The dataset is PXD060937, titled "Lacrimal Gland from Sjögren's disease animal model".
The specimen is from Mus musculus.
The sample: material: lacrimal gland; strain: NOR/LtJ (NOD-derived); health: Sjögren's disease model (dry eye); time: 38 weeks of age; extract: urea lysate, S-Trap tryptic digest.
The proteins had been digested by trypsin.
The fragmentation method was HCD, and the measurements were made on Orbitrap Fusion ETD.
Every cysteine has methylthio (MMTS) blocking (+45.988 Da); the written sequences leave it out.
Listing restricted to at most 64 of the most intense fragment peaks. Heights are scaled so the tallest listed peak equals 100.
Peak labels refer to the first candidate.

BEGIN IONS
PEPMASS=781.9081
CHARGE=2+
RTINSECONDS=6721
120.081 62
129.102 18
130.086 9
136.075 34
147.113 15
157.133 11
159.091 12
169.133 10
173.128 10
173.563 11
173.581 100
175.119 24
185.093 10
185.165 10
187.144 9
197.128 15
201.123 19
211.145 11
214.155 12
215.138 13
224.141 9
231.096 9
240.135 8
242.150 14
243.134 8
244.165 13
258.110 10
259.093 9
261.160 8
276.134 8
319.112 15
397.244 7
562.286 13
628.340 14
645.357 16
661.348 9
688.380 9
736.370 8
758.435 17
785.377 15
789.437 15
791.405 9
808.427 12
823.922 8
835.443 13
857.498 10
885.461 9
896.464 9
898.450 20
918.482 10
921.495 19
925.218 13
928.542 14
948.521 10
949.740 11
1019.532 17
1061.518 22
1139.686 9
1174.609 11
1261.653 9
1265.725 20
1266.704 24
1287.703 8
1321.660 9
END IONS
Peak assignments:
| m/z | ion |
|---|---|
| 147.113 | y1 |
| 785.377 | y7 |
| 898.450 | y8 |
| 1061.518 | y9 |
| 1174.609 | y10 |
| 1321.660 | y11 |
| 661.348 | y11^2 |
| 242.150 | b2 |
| 129.102 | y1-H2O |
| 130.086 | y1-NH3 |
| 224.141 | b2-H2O |
| 214.155 | a2 |
| 120.081 | imm F |
| 136.075 | imm Y |
Interpretation: QLFLYLSAEYSTK
Est. probability: 0.99
Modifications: none
Molecular formula: C74H111N15O22
Matched intensity: 27%
Backbone bonds with an ion: 6 of 12